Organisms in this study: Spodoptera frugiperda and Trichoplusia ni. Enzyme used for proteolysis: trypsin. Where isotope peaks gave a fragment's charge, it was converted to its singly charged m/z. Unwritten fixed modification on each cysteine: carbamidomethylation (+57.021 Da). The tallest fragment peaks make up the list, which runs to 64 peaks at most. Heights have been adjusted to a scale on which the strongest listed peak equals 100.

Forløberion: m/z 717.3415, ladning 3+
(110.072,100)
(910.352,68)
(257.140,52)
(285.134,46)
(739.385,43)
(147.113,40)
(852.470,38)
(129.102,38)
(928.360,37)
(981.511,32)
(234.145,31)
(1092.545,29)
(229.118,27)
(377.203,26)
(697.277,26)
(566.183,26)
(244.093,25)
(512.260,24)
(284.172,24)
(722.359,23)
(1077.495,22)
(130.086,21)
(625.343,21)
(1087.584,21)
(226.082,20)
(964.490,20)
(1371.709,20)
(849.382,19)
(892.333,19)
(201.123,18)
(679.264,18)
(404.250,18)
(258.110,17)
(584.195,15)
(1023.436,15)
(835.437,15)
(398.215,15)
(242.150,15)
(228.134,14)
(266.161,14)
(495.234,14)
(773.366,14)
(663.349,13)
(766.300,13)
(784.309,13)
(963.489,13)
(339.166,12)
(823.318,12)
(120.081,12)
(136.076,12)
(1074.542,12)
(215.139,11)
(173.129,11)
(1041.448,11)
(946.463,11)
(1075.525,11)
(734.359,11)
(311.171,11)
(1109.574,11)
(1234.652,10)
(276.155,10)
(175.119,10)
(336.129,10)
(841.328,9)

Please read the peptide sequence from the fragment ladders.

A precursor at m/z 717.3415 with charge 3+ means a neutral mass of 2149.003 Da.

y ions in order from the C-terminus, measured from water plus a proton (19.018):
y1 147.113: +128.095 = K
y2 284.172: +137.059 = H
y3 398.215: +114.043 = N
y4 512.260: +114.045 = N
y5 625.343: +113.083 = L/I
y6 739.385: +114.042 = N
y7 852.470: +113.085 = L/I
y8 981.511: +129.041 = E
y9 1109.574: +128.063 = Q
From the last y ion to the intact peptide (MH+): 1040.44 = a stretch that the mass alone does not identify

Start at 1.007 (a proton) and follow the b series from the N-terminus:
b? 584.195: +583.188 = a stretch that the mass alone does not identify
b? 697.277: +113.082 = L/I
b? 784.309: +87.032 = S
b? 841.328: +57.019 = G
b? 928.360: +87.032 = S
b? 1041.448: +113.088 = L/I

Together the steps give <583.188>LSGSLQELNLNNHK, with each open stretch written as its mass. Each L may be isoleucine.

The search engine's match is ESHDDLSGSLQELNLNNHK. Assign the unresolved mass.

ESHDD weighs 583.187, for the gap of 583.188.
Calculated mass 2149.004 Da; observed 2149.003 Da.

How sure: very high
What each peak is:
  147.113 y(1) +K
  284.172 y(2) +H
  398.215 y(3) +N
  512.260 y(4) +N
  625.343 y(5) +L
  739.385 y(6) +N
  852.470 y(7) +L
  981.511 y(8) +E
  1109.574 y(9) +Q
  584.195 b(5)
  697.277 b(6) +L
  784.309 b(7) +S
  841.328 b(8) +G
  928.360 b(9) +S
  1041.448 b(10) +L
  129.102 y(1)-H2O
  130.086 y(1)-NH3
  266.161 y(2)-H2O
  495.234 y(4)-NH3
  722.359 y(6)-NH3
  835.437 y(7)-NH3
  964.490 y(8)-NH3
  1092.545 y(9)-NH3
  336.129 b(3)-H2O
  226.082 b(4)-H2O^2
  566.183 b(5)-H2O
  679.264 b(6)-H2O
  766.300 b(7)-H2O
  823.318 b(8)-H2O
  910.352 b(9)-H2O
  1023.436 b(10)-H2O
  173.129 internal LS-CO
  201.123 internal LS
  228.134 internal LN
  229.118 internal DL
  242.150 internal LQ
  258.110 internal QE
  110.072 immonium H